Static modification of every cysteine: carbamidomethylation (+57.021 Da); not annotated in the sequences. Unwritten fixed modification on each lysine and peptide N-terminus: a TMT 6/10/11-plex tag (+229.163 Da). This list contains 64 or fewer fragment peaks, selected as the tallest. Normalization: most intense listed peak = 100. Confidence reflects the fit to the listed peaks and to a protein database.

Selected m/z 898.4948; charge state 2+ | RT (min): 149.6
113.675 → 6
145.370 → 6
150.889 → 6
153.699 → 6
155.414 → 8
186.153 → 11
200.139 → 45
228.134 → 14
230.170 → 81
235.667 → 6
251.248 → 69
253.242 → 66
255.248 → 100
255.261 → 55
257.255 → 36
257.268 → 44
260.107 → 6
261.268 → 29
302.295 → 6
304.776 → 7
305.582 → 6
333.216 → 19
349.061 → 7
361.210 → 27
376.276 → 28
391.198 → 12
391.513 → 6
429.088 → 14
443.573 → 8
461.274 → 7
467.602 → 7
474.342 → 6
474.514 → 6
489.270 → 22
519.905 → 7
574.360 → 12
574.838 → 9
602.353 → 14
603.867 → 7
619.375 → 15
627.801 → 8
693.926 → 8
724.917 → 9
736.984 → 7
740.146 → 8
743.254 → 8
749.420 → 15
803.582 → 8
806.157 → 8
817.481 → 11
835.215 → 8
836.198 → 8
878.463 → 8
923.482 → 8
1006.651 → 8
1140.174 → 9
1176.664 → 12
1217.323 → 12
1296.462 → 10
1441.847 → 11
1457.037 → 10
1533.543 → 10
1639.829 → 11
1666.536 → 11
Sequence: MQLFETPTGWK [0.99]
Formula: C78[13C]8H132N16[15N]2O21S
Monoisotopic mass: 1794.9744 Da
Share of listed intensity explained: 24%
Cleavages seen: 8 of 10
Organism: Cyprinodon variegatus
Residues the ladder does not order: P7-T8, G9-W10
Ions assigned:
m/z 230.170: whole tag
m/z 376.276: y1
m/z 361.210: b1
m/z 489.270: b2
m/z 333.216: a1
m/z 749.420: b4
m/z 619.375: y3
m/z 602.353: b3
m/z 574.360: a3
m/z 817.481: y5
m/z 878.463: b5
m/z 461.274: a2

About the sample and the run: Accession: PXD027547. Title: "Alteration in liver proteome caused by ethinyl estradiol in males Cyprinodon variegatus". The sample analysed here came from Cyprinodon variegatus. Conditions of this sample: run type: fraction series; material: liver; sex: male; TMT mix: 5 ethinyl estradiol 100 ng/L pools and 5 solvent control (DMSO) pools; time: 7 days exposure. Enzyme: trypsin. Tandem mass spectra were obtained on LTQ Orbitrap Elite.